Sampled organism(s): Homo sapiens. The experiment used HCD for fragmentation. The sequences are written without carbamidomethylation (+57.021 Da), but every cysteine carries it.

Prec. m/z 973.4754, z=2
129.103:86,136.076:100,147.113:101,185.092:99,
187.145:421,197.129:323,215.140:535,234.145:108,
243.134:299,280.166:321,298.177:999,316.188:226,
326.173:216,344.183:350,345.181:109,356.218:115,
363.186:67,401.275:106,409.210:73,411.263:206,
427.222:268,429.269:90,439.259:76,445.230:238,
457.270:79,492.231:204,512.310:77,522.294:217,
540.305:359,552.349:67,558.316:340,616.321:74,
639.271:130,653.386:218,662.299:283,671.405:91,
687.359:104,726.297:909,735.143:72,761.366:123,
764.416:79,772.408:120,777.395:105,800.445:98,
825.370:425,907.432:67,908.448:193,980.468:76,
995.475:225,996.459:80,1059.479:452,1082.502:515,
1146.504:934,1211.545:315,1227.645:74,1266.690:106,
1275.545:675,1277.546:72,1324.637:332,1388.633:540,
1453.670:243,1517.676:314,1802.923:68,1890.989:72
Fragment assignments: y1-H2O at 129.103 | y1 at 147.113 | a2 at 187.145 | b2-H2O at 197.129 | b2 at 215.140 | y2 at 234.145 | internal LE at 243.134 | b3-H2O at 298.177 | b3 at 316.188 | internal TLE-H2O at 326.173 | internal TLE at 344.183 | y3-H2O at 345.181 | internal LEL at 356.218 | y3 at 363.186 | a4 at 401.275 | b4-H2O at 411.263 | b4 at 429.269 | internal TTLE at 445.230 | internal TLEL at 457.270 | y4 at 492.231 | b5-H2O at 540.305 | b5 at 558.316 | y5 at 639.271 | b6-H2O at 653.386 | y6-CH4SO at 662.299 | b6 at 671.405 | y6 at 726.297 | y7-CH4SO at 761.366 | b7 at 800.445 | y7 at 825.370 | y9-CH4SO at 995.475 | y9 at 1059.479 | y10-CH4SO at 1082.502 | y10 at 1146.504 | y11-CH4SO at 1211.545 | y11 at 1275.545 | y12-CH4SO at 1324.637 | y12 at 1388.633 | y13-CH4SO at 1453.670 | y13 at 1517.676
Hits:
1) LTTLELESSFVSM[Oxidation]EESK 0.99
Mods: oxidation on M13 | Molecular formula: C83H136N18O33S | Calculated mass: 1944.9238 Da | Protein: GATOR1 complex protein NPRL2 (NPRL2, Q8WTW4) | Protein positions: 109-125 | Species: Homo sapiens | Measured neutral mass: 1944.936 Da | Residues whose order the peaks leave open: L1-T2, S9-F10